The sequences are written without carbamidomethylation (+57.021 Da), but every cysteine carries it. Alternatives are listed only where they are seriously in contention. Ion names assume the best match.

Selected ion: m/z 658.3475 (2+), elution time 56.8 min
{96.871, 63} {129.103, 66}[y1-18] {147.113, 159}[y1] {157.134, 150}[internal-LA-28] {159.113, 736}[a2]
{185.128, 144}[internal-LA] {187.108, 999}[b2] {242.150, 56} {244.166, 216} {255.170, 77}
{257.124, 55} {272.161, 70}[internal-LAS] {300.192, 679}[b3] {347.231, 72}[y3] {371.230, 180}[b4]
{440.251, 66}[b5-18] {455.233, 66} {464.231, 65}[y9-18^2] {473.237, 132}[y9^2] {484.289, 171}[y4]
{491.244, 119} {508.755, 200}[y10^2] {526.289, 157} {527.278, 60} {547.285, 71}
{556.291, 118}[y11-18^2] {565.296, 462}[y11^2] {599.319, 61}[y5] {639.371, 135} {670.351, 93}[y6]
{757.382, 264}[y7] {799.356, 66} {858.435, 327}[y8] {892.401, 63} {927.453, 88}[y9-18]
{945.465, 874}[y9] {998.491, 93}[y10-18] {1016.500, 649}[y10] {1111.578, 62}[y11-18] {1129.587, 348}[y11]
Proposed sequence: SVLASTSADHTVK (99%)
Modified residues: none
Formula: C55H94N16O21
Calculated mass: 1314.6779 Da
Matched intensity: 86%
Bond coverage: 10 of 12
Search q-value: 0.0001
Protein: Periodic tryptophan protein 1 (PWP1, P21304)
Position in protein: 300-312
Species: Saccharomyces cerevisiae
Observed mass: 1314.680 Da
Order taken from the database: S1-V2, T11-V12

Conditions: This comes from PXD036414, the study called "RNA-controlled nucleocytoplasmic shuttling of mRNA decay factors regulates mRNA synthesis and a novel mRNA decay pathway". Sample origin: Saccharomyces cerevisiae. Conditions of this sample: treatment: anti-FLAG pull-down (bait Xrn1-FLAG); extract: SDS-PAGE in-gel tryptic digest. Peptides were generated by digestion with trypsin. Spectra from Q Exactive, fragmentation method HCD.